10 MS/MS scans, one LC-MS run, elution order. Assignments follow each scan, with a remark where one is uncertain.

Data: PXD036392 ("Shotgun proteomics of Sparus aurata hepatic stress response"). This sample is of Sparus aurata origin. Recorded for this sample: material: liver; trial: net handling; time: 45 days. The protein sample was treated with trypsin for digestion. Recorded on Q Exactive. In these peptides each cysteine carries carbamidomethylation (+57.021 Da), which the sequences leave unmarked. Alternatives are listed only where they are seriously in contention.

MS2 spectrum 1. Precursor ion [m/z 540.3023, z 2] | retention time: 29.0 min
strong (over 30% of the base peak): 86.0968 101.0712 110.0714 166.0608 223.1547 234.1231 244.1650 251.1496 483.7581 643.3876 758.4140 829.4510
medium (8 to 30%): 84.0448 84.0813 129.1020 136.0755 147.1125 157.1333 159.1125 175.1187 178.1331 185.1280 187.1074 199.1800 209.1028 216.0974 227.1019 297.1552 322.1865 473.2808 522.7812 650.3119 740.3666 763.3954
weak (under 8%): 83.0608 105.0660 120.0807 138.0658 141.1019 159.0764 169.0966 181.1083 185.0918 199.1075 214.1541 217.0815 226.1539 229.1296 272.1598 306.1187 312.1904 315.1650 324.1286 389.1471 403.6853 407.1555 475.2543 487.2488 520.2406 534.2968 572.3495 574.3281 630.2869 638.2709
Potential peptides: {"LHADAVNLAR": "99%"}
Elemental formula: C46H78N16O14 | Cleavages seen: 7 of 9 | Protein match: Pyruvate carboxylase (PC, A0A671YZ76) | Location: 298-307 | Residues whose order the peaks leave open: N7-A9
Matched peaks:
| m/z | ion |
|---|---|
| 86.10 | L/I immonium |
| 110.07 | H immonium |
| 157.13 | LA-CO internal |
| 175.12 | y(1) |
| 181.11 | HA-CO internal |
| 185.13 | LA internal |
| 209.10 | HA internal |
| 223.15 | a(2) |
| 229.13 | y(2)-NH3 |
| 251.15 | b(2) |
| 322.19 | b(3) |
| 324.13 | HAD internal |
| 473.28 | y(4) |
| 483.76 | y(9)++ |
| 572.35 | y(5) |
| 643.39 | y(6) |
| 758.41 | y(7) |
| 829.45 | y(8) |
Probably co-isolated: VSQLYQDPK/2 at m/z 539.28, with y(1) 147.11, b(2) 187.11, y(2) 244.17, b(3) 315.17, y(4) 487.25, y(5) 650.31, y(6) 763.40

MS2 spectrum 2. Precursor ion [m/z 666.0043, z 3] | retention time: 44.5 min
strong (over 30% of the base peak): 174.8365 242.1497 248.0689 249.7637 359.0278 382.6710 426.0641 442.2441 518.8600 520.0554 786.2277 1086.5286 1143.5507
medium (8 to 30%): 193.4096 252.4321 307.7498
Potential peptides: {"LQAVNQAGAGPHSEQVSFR": "60%"}
Matched peaks:
| m/z | ion |
|---|---|
| 242.15 | b(2) |
| 1086.53 | y(9) |
| 1143.55 | y(10) |

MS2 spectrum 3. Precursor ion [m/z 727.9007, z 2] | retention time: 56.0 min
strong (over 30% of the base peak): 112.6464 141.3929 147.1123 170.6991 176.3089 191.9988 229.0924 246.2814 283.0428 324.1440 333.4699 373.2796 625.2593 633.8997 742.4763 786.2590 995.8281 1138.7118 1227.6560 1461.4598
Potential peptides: {"INNANGEAQAVLLK": "90%"}
Elemental formula: C62H107N19O21 | Cleavages seen: 4 of 13 | Protein match: Stomatin-like protein 2, mitochondrial (STOML2, A0A671V5B4) | Location: 244-257 | Residues whose order the peaks leave open: I1-N2, N3-E7, A8-V11
Matched peaks:
| m/z | ion |
|---|---|
| 147.11 | y(1) |
| 373.28 | y(3) |
| 742.48 | y(7) |
| 1227.66 | y(12) |

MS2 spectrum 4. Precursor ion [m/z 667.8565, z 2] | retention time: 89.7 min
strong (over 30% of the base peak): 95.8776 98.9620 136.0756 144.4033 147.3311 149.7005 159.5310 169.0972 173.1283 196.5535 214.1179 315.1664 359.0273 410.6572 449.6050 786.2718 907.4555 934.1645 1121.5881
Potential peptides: {"VNTLAAYIEANR": "90%"}
Elemental formula: C58H95N17O19 | Cleavages seen: 3 of 11 | Protein match: Translation initiation factor eIF2B subunit gamma (EIF2B3, A0A671X990) | Location: 328-339 | Residues whose order the peaks leave open: V1-N2, A5-R12
Matched peaks:
| m/z | ion |
|---|---|
| 136.08 | Y immonium |
| 214.12 | b(2) |
| 315.17 | b(3) |
| 907.46 | y(8) |
| 1121.59 | y(10) |

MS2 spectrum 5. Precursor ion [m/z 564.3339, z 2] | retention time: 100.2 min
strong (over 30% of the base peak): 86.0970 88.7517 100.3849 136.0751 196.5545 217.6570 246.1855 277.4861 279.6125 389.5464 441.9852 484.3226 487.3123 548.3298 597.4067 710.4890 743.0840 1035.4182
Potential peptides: {"GVTCILPVLR": "90%"}
Elemental formula: C50H90N14O13S | Cleavages seen: 3 of 9 | Protein match: GCN1 activator of EIF2AK4 (GCN1, A0A671VTA2) | Location: 2248-2257 | Residues whose order the peaks leave open: G1-C4, P7-R10
Matched peaks:
| m/z | ion |
|---|---|
| 86.10 | L/I immonium |
| 484.32 | y(4) |
| 597.41 | y(5) |
| 710.49 | y(6) |

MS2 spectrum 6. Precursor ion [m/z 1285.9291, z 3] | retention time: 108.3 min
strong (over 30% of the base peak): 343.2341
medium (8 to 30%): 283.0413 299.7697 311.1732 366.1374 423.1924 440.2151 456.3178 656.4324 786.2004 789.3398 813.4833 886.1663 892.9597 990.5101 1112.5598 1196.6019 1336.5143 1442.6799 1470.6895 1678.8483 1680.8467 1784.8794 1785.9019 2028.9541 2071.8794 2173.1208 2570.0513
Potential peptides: {"LGLSCEEQGSCDQPAPAAAEPQKEEEWSDSLIPVK": "60%"}
Matched peaks:
| m/z | ion |
|---|---|
| 311.17 | APAA internal |
| 343.23 | y(3) |
| 440.22 | PAAAE internal |
| 456.32 | y(4) |
| 656.43 | y(6) |
| 789.34 | b(7) |
| 892.96 | y(15)++ |
| 1112.56 | y(20)++ |
| 1196.60 | y(22)++ |
| 1336.51 | b(12) |
| 2071.88 | b(20) |

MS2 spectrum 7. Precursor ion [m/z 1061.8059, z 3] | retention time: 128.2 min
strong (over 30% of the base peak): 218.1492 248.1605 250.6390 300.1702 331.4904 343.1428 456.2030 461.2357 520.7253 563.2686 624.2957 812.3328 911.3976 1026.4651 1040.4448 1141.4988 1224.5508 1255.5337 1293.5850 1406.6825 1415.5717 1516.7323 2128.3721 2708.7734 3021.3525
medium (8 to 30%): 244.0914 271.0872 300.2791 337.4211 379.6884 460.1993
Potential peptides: {"CSQHDALVELASICALCNDSSLDYNEAK": "90%"}
Elemental formula: C130H207N37O50S3 | Cleavages seen: 11 of 27 | Protein match: Sarcoplasmic/endoplasmic reticulum calcium ATPase 2 (ATP2A2, A0A671UJP1) | Location: 415-442 | Residues whose order the peaks leave open: C1-L7, L10-A11, S12-L16, S20-D23, N25-E26, A27-K28
Matched peaks:
| m/z | ion |
|---|---|
| 218.15 | y(2) |
| 244.09 | NE internal |
| 456.20 | b(8)++ |
| 461.24 | y(4) |
| 520.73 | b(9)++ |
| 624.30 | y(5) |
| 812.33 | b(7) |
| 911.40 | b(8) |
| 1026.47 | y(9) |
| 1040.44 | b(9) |
| 1141.50 | y(10) |
| 1224.55 | b(11) |
| 1255.53 | y(11) |
| 1293.59 | b(12)-H2O |
| 1406.68 | b(13)-H2O |
| 1415.57 | y(12) |

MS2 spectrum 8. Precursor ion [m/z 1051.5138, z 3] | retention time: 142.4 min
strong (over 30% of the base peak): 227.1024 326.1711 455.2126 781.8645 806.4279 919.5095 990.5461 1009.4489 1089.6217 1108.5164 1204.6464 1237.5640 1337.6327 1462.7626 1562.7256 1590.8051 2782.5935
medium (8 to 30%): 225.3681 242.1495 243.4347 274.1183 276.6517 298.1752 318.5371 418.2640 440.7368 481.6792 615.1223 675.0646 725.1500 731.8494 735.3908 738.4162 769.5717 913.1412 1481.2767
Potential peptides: {"IQLWGHAIAVDWAEPEVEVDEDTMATVK": "90%"}
Elemental formula: C141H214N34O46S | Cleavages seen: 12 of 27 | Protein match: APOBEC1 complementation factor (A1CF, A0A671WUU6) | Location: 205-232 | Residues whose order the peaks leave open: I1-Q2, L3-H6, W12-E14, P15-V17, D20-M24, A25-K28
Matched peaks:
| m/z | ion |
|---|---|
| 227.10 | EP internal |
| 242.15 | b(2) |
| 326.17 | PEV internal |
| 418.26 | y(4) |
| 455.21 | EPEV internal |
| 735.39 | b(6) |
| 781.86 | y(14)++ |
| 806.43 | b(7) |
| 919.51 | b(8) |
| 990.55 | b(9) |
| 1009.45 | y(9) |
| 1089.62 | b(10) |
| 1108.52 | y(10) |
| 1204.65 | b(11) |
| 1237.56 | y(11) |
| 1562.73 | y(14) |
| 1590.81 | b(14) |

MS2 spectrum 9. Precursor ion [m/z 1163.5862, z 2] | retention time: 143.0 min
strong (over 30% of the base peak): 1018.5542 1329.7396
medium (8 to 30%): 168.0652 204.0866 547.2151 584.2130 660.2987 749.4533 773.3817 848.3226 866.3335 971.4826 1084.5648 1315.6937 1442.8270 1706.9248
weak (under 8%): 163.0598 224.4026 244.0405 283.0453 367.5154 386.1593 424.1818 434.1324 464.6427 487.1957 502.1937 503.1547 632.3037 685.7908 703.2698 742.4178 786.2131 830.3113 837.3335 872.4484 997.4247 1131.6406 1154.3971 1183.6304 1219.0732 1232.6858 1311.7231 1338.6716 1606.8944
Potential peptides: {"DGTCSVTYLPTLPGDYNILVK": "90%"}
Elemental formula: C104H164N24O34S | Cleavages seen: 8 of 20 | Protein match: Filamin B (FLNB, A0A671XTP3) | Location: 1858-1878 | Residues whose order the peaks leave open: D1-C4, S5-V6, T7-Y8, P13-D15, Y16-K21
Matched peaks:
| m/z | ion |
|---|---|
| 434.13 | b(4) |
| 503.15 | b(5)-H2O |
| 547.22 | PGDYN internal |
| 660.30 | PGDYNI internal |
| 703.27 | b(7)-H2O |
| 749.45 | y(6) |
| 866.33 | b(8)-H2O |
| 997.42 | b(9) |
| 1018.55 | y(9) |
| 1131.64 | y(10) |
| 1232.69 | y(11) |
| 1311.72 | y(12)-H2O |
| 1329.74 | y(12) |
| 1442.83 | y(13) |
| 1706.92 | y(15) |

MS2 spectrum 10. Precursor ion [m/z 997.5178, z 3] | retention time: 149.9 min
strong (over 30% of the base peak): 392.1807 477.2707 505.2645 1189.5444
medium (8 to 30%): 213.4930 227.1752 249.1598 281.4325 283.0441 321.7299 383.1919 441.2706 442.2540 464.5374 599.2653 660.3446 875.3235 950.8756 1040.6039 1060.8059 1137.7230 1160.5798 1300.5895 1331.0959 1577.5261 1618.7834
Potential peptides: {"LYDIILQSLAELSTLQGLEDDHTFQK": "60%"}
Matched peaks:
| m/z | ion |
|---|---|
| 227.18 | II internal |
| 249.16 | a(2) |
| 392.18 | b(3) |
| 477.27 | a(4) |
| 505.26 | b(4) |
| 660.34 | y(5) |
| 1189.54 | y(10) |